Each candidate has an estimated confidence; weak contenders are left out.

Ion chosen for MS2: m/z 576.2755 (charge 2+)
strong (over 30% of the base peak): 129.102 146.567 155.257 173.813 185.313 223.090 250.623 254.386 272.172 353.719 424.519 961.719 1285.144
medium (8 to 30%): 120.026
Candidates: unknown
Measured neutral mass: 1150.536 Da

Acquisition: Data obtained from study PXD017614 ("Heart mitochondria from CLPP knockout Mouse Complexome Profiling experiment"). The biological source of the sample is Mus musculus. The sample: material: heart mitochondria; extract: digitonin, BN-PAGE gel slices. Proteolysis was carried out with trypsin. What were the spectra measured on? Q Exactive. Processing: isotope clusters collapsed and converted to charge 1; other peaks left as measured.